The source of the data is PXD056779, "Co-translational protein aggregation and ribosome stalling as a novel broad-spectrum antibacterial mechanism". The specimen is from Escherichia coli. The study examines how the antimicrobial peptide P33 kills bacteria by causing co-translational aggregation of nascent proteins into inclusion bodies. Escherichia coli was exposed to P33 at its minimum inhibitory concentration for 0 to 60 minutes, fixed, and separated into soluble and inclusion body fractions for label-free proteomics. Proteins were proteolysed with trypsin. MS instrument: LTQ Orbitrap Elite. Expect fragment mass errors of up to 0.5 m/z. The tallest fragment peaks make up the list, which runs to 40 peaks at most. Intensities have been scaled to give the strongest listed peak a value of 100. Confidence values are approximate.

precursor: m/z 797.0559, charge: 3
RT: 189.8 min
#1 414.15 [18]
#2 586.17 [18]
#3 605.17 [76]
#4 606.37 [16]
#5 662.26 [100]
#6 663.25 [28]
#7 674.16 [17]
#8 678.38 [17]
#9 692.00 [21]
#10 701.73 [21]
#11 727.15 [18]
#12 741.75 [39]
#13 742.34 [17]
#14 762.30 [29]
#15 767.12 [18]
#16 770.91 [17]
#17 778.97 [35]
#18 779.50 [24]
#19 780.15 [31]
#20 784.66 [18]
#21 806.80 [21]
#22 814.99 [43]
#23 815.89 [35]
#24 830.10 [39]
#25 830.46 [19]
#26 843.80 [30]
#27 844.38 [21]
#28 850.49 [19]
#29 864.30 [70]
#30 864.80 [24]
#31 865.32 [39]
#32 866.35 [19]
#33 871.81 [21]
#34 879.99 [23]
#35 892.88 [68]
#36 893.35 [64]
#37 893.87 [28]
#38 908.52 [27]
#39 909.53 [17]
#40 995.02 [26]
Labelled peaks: 605.17 = y6 | 662.26 = y7 +G | 908.52 = y9 +FV | 741.75 = b13^2 | 814.99 = b14^2 +F | 864.30 = b15^2 +V | 892.88 = b16^2 +G | 692.00 = y13^2 or b12^2 | 663.25 = y7 isotope | 909.53 = y9 isotope
Sequence: DINLDIHEGEFVVFVGPSGC[Carbamidomethyl]GK
Confidence in the match: probable
Mods: carbamidomethylation on C20 | Elemental formula: C106H161N27O34S | Precursor error: +1.6 ppm | Explained intensity: 40% | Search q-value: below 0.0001 | Protein match: Maltose/maltodextrin import ATP-binding protein MalK (malK, P68188) | Location: 21-42